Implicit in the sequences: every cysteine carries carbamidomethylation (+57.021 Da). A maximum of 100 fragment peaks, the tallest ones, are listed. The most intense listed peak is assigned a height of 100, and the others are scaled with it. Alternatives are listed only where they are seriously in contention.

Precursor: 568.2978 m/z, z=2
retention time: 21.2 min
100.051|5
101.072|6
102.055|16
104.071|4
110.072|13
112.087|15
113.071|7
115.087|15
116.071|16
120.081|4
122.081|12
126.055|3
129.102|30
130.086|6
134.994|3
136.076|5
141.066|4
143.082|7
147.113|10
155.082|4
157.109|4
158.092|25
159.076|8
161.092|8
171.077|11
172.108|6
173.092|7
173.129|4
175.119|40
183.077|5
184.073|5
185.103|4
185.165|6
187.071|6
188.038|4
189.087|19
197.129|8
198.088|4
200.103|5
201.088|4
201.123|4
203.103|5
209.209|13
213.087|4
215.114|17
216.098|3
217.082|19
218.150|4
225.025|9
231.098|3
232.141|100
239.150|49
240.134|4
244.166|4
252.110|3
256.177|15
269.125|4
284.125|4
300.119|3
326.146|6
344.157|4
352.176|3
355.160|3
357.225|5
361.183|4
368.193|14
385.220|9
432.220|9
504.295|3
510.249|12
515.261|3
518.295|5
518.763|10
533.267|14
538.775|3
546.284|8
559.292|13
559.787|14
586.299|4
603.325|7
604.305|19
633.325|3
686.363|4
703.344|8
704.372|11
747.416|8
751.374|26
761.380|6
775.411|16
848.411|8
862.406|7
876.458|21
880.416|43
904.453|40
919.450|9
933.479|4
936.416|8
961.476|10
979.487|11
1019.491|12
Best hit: VREFATAEGR
Confidence: 99%
Formula: C48H78N16O16 | Calculated monoisotopic mass: 1134.5782 Da | Measured neutral mass: 1134.581 Da | Residues whose order the peaks leave open: none
Fragment annotation: E immonium at 102.055, R-NH3 immonium at 112.087, F immonium at 120.081, internal AT-H2O at 155.082, y1-H2O at 157.109, y1-NH3 at 158.092, internal EG-CO at 159.076, internal AT at 173.092, y1 at 175.119, internal AE-H2O at 183.077, internal EG at 187.071, internal AE at 201.088, y2-NH3 at 215.114, y2 at 232.141, b2-NH3 at 239.150, b2 at 256.177, y3-NH3 at 344.157, a3 at 357.225, y3 at 361.183, b3-NH3 at 368.193, b3 at 385.220, y4 at 432.220, y9-NH3++ at 510.249, b4-NH3 at 515.261, y9++ at 518.763, y5 at 533.267, precursor-H2O++ at 559.292, precursor-NH3++ at 559.787, b5-NH3 at 586.299, b5 at 603.325, y6 at 604.305, b6-H2O at 686.363, b6 at 704.372, a7 at 747.416, y7 at 751.374, b7 at 775.411, y8-H2O at 862.406, a8 at 876.458, y8 at 880.416, b8 at 904.453, a9 at 933.479, b9 at 961.476, y9-NH3 at 1019.491

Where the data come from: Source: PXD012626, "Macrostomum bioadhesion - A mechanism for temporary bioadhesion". Origin (species): Macrostomum lignano. Conditions of this sample: strain: DV1. Protease: trypsin. Instrument: Q Exactive, HCD.